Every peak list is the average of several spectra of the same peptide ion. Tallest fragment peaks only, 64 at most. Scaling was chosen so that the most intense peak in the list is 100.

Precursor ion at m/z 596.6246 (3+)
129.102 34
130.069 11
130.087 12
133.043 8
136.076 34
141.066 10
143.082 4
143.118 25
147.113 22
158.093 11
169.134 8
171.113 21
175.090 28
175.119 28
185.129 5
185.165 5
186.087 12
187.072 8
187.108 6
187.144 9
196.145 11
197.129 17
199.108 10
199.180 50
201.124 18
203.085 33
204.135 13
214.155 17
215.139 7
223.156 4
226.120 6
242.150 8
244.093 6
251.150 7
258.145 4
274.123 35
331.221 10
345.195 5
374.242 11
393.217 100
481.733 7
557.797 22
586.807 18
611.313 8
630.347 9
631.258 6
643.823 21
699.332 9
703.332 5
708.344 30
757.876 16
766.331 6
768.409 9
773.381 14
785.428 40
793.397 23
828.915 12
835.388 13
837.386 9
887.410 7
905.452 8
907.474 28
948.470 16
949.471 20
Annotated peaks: {"175.119": "y1 +R", "331.221": "y2 +R", "785.428": "y6", "393.217": "y6^2", "557.797": "y9^2 +TLD", "643.823": "y11^2 +GD", "708.344": "y12^2 +E", "757.876": "y13^2 +V", "793.397": "y14^2 +A", "828.915": "y15^2 +A", "203.085": "b2 +MA", "274.123": "b3 +A", "158.093": "y1-NH3", "699.332": "y12-H2O^2", "175.090": "a2", "143.082": "internal AA", "143.118": "internal AV-CO", "171.113": "internal AV", "187.072": "internal EG", "187.144": "internal TL-CO", "197.129": "internal TL-H2O", "215.139": "internal TL", "242.150": "internal AAV", "611.313": "internal PEVER"}
Peptide: MAAVEGDTLDPEVERR
Conf.: 99%
Mods: none; Chemical formula: C73H122N22O28S; From protein: L-fucose mutarotase (fucU, P0AEN8); Order taken from the database: G6-D7, T8-D10, P11-E14

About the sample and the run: The sample comes from Escherichia coli. Ion dissociation was performed by HCD.